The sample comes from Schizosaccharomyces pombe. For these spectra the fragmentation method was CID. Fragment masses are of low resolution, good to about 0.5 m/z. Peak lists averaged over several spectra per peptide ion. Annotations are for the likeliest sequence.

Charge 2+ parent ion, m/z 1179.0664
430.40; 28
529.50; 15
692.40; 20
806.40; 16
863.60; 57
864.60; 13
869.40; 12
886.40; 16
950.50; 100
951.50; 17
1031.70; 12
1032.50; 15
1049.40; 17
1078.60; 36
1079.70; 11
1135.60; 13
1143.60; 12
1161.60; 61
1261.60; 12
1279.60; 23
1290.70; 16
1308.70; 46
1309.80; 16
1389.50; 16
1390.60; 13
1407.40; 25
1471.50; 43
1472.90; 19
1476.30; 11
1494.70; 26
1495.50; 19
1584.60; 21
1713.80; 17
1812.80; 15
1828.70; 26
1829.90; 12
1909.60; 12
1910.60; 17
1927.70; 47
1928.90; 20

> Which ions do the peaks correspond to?
430.40 y4, 529.50 y5, 692.40 y6, 806.40 y7, 863.60 y8, 950.50 y9, 1078.60 y10, 1308.70 y12, 1471.50 y13, 1584.60 y14, 1713.80 y15, 1812.80 y16, 886.40 b8, 1049.40 b9, 1279.60 b11, 1407.40 b12, 1494.70 b13, 1828.70 b16, 1927.70 b17, 1290.70 y12-H2O, 869.40 b8-NH3, 1032.50 b9-NH3, 1261.60 b11-H2O, 1389.50 b12-H2O, 1161.60 b10-NH3 or y11-H2O, 864.60 y8 iso1, 951.50 y9 iso1, 1079.70 y10 iso1, 1309.80 y12 iso1, 1495.50 b13 iso1

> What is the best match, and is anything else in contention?
DNDTVVELYETQSGNYVLAAR - 0.99